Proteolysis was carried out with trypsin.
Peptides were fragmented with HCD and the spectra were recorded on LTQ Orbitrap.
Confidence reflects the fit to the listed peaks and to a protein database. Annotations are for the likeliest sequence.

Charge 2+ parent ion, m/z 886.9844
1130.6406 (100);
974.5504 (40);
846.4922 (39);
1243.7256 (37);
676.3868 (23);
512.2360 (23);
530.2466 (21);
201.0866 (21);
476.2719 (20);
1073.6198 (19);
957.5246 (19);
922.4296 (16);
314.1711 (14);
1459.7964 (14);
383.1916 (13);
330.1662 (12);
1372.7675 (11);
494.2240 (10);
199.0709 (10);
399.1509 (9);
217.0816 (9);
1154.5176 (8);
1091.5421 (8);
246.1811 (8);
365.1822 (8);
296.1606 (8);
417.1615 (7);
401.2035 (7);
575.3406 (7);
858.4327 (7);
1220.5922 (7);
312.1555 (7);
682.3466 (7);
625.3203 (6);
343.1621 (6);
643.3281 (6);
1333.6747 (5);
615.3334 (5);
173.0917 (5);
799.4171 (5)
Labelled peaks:
173.0917,a2
199.0709,int. SE-H2O
201.0866,b2
217.0816,int. SE
246.1811,y2
296.1606,b3-H2O
312.1555,int. LSE-H2O
314.1711,b3
330.1662,int. LSE
383.1916,b4-H2O
401.2035,b4
476.2719,y4
512.2360,b5-H2O
530.2466,b5
575.3406,y5
615.3334,a6
625.3203,b6-H2O
643.3281,b6
676.3868,y6
682.3466,b7-H2O
799.4171,b8
846.4922,y8
957.5246,y9-NH3
974.5504,y9
1073.6198,y10
1130.6406,y11
1243.7256,y12
1372.7675,y13
1459.7964,y14
Peptide candidates: {"EALSEIGVQGITVTEVK": 0.99}
Calculated mass: 1771.9567 Da
Observed mass: 1771.954 Da